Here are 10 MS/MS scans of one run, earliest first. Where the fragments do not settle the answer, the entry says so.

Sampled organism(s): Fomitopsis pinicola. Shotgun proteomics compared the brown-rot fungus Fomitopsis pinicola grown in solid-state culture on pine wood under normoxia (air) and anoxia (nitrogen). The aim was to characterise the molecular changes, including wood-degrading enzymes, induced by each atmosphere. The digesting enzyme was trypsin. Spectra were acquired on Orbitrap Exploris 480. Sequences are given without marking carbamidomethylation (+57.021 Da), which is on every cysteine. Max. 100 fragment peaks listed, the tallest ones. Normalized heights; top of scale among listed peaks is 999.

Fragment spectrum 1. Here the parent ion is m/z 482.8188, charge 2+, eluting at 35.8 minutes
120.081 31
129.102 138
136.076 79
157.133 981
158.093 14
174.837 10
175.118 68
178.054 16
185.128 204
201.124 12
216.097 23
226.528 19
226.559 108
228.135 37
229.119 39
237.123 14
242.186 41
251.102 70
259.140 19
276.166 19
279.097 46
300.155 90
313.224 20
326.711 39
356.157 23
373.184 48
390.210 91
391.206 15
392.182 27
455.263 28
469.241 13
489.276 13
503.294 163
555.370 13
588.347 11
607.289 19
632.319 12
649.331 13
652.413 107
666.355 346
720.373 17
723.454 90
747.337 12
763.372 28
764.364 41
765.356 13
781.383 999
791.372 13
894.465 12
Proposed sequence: LKAPGILPR
Chance of being right: 0.50
Other contenders: none found
Ion assignments:
- 652.413: y6+
- 723.454: y7+
- 175.118: y1+
- 242.186: b2+
- 326.711: y6++
- 313.224: b3+
- 158.093: y1-NH3+
- 555.370: y5+

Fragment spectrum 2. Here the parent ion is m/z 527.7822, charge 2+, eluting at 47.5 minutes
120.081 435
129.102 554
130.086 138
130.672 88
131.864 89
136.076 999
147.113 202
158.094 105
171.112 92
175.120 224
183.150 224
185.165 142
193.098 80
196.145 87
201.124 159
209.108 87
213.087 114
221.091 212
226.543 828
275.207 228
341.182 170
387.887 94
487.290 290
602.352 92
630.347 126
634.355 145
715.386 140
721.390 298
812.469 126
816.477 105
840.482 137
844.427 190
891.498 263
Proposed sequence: YGISFPDKK
Chance of being right: 0.99
Other contenders: none found
Formula: C50H75N11O14
Error: +0.3 ppm
Cleavages seen: 7 of 8
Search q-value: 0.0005
Ion assignments:
- 136.076: imm. Y
- 129.102: y1-H2O+
- 120.081: imm. F
- 721.390: y6+
- 487.290: y4+
- 891.498: y8+
- 275.207: y2+
- 221.091: b2+
- 147.113: y1+
- 341.182: internal PDK
- 201.124: internal IS
- 634.355: y5+
- 130.086: y1-NH3+
- 213.087: internal PD
- 171.112: internal GI
- 193.098: a2+

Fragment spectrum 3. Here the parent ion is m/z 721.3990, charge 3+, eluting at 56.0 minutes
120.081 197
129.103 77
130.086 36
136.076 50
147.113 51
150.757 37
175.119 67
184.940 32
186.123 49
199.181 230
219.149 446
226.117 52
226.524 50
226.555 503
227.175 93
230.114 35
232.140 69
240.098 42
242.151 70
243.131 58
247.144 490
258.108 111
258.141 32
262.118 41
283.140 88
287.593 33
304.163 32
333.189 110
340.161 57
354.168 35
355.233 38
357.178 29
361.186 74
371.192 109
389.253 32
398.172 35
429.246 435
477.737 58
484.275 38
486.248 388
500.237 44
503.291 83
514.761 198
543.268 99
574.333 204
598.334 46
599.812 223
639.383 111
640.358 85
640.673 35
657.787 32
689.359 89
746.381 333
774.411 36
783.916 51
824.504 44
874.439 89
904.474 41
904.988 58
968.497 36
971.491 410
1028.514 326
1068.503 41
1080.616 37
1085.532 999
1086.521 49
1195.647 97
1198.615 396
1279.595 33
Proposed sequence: ILQELEQIDQQGKPIPGQK
Chance of being right: 0.99
Other contenders: none found
Formula: C95H160N26O31
Error: +0.4 ppm
Cleavages seen: 9 of 18
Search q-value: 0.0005
From protein: Piwi domain-containing protein (FOMPIDRAFT_1026829, S8EPA5)
Ion assignments:
- 429.246: y4+
- 199.181: a2+
- 639.383: y6+
- 1195.647: y11+
- 227.175: b2+
- 129.103: y1-H2O+
- 147.113: y1+
- 824.504: y8+
- 904.474: y16++
- 484.275: b4+
- 355.233: b3+
- 1080.616: y10+
- 774.411: y14-H2O++
- 130.086: y1-NH3+
- 968.497: y17++
- 258.141: y2-NH3+

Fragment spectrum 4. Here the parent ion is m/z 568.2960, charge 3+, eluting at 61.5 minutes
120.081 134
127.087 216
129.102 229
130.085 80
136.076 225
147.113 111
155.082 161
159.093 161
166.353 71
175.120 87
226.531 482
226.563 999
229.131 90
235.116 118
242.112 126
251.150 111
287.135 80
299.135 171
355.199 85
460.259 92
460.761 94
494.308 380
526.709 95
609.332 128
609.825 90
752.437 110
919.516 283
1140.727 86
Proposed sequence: GPSLMPGGSPAAWPHIK
Chance of being right: 0.90
Other contenders: none found
Formula: C78H119N21O20S
Error: +0.0 ppm
Cleavages seen: 7 of 16
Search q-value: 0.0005
Ion assignments:
- 494.308: y4+
- 919.516: y8+
- 129.102: y1-H2O+
- 127.087: a2+
- 299.135: internal PGGS
- 159.093: imm. W
- 155.082: b2+
- 609.332: y12++
- 242.112: b3+
- 147.113: y1+
- 460.761: y8++ 13C
- 460.259: y8++
- 355.199: b4+
- 130.085: y1-NH3+

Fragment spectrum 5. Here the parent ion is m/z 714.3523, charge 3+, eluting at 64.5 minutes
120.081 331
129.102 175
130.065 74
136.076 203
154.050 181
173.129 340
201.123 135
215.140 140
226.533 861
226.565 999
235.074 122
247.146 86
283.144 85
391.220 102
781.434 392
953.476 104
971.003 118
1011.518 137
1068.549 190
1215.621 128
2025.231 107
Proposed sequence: SM[+15.9949]EYSVIVFDTAPTGHTLR as its M+1 isotope
Chance of being right: 0.60
Other contenders: none found
Ion assignments:
- 781.434: y7+
- 120.081: imm. F
- 136.076: imm. Y
- 1068.549: y10+
- 1215.621: y11+
- 235.074: b2+
- 953.476: y17++
- 391.220: y7++

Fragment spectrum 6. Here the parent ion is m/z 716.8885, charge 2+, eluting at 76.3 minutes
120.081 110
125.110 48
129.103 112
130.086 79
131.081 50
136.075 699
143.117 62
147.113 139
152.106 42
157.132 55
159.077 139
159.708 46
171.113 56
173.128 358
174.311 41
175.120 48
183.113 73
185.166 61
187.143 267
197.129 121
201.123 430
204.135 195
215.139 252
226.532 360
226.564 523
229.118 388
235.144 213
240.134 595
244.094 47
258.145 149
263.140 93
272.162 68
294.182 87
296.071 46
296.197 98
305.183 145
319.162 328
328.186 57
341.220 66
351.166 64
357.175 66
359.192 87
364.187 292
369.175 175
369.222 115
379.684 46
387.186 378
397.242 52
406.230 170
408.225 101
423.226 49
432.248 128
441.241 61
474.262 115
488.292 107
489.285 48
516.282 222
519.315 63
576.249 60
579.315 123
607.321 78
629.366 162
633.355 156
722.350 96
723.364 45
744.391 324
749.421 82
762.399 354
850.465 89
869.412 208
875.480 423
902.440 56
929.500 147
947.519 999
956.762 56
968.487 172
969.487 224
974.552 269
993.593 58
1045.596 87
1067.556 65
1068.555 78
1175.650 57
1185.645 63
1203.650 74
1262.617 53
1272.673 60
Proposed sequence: GTVEVPTGLFIN[+0.9840]GK
Chance of being right: 0.99
Other contenders: none found
Formula: C65H105N15O21
Error: +1.0 ppm
Cleavages seen: 11 of 13
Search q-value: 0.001
From protein: Aldehyde dehydrogenase domain-containing protein (FOMPIDRAFT_1131909, S8DX43)
Ion assignments:
- 947.519: y9+
- 240.134: b3-H2O+
- 387.186: b4+
- 319.162: y3+
- 516.282: internal PTGLF
- 204.135: y2+
- 369.175: b4-H2O+
- 629.366: internal PTGLFI
- 258.145: b3+
- 159.077: b2+
- 147.113: y1+
- 432.248: y4+
- 579.315: y5+
- 474.262: y9++
- 129.103: y1-H2O+
- 120.081: imm. F
- 850.465: y8+
- 359.192: a4+
- 749.421: y7+
- 130.086: y1-NH3+
- 272.162: internal TGL
- 328.186: internal VEV
- 131.081: a2+
- 723.364: b8-H2O+

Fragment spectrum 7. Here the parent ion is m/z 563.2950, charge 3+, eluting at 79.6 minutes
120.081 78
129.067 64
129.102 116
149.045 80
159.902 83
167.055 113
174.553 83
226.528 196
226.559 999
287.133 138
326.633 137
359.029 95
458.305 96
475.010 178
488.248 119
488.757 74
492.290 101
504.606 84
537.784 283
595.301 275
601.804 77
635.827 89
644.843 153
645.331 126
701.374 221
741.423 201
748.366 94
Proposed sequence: TGQIVDVPVGPELLGR with a calcium ion in place of two protons (+37.947 Da); the site is not settled
Chance of being right: 0.40
Other contenders: none found
Ion assignments:
- 537.784: y10++
- 595.301: y11++
- 701.374: y13++
- 644.843: y12++
- 287.133: b3+
- 488.248: y9++
- 458.305: y4+
- 635.827: y12-H2O++

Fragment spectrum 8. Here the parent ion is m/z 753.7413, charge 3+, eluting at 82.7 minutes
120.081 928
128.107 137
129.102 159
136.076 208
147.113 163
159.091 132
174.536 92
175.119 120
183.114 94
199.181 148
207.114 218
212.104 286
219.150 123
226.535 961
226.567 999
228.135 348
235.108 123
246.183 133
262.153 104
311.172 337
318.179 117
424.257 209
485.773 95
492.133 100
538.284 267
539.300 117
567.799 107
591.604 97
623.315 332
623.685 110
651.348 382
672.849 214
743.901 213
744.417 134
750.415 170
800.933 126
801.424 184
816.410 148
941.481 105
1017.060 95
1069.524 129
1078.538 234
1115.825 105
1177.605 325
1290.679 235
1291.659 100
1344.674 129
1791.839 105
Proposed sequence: FSPNVLNPVIVSCGWDKVVK as its M+1 isotope
Chance of being right: 0.90
Other contenders: none found
Formula: C104H164N26O28S
Cleavages seen: 8 of 19
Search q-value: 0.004
Ion assignments:
- 120.081: imm. F
- 311.172: internal PNV
- 1177.605: y10+
- 1290.679: y11+
- 1078.538: y9+
- 207.114: a2+
- 743.901: y13++
- 424.257: internal PNVL
- 147.113: y1+
- 129.102: y1-H2O+
- 246.183: y2+
- 159.091: imm. W
- 800.933: y14++
- 235.108: b2+

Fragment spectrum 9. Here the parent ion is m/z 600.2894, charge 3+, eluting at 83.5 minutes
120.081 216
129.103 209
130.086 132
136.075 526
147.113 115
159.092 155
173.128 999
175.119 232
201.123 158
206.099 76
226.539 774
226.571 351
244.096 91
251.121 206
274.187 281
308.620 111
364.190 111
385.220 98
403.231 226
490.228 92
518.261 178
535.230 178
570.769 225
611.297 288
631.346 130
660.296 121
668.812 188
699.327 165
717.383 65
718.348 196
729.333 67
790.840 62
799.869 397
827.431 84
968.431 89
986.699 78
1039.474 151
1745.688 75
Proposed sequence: SLYVDLEPNVIDEVR, carrying a calcium ion in place of two protons (+37.947 Da) at an undetermined site
Chance of being right: 0.90
Other contenders: none found
Ion assignments:
- 173.128: a2+
- 136.075: imm. Y
- 799.869: y13++
- 611.297: y10++
- 274.187: y2+
- 175.119: y1+
- 403.231: y3+
- 251.121: y4-NH3++
- 718.348: y12++
- 668.812: y11++
- 518.261: y4+
- 201.123: b2+
- 631.346: y5+
- 660.296: y11-NH3++
- 364.190: b3+
- 385.220: y3-H2O+
- 827.431: y7-NH3+

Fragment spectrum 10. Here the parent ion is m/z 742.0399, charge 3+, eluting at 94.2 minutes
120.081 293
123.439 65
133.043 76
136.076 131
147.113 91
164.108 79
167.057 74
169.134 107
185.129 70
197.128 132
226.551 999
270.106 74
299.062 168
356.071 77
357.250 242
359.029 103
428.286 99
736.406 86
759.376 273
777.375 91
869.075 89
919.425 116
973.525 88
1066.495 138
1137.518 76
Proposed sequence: EASYVNIPVIAFCDTDAPLK as its M+1 isotope
Chance of being right: 0.90
Other contenders: none found
Formula: C100H155N23O32S
Cleavages seen: 8 of 19
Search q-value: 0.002
Ion assignments:
- 120.081: imm. F
- 759.376: y7+
- 357.250: y3+
- 1066.495: y9+
- 197.128: internal PV
- 136.076: imm. Y
- 919.425: y8+
- 169.134: internal PV-CO
- 428.286: y4+
- 777.375: b7+
- 147.113: y1+
- 133.043: imm. C(cam)
- 1137.518: y10+
- 270.106: b3-H2O+
- 185.129: internal IA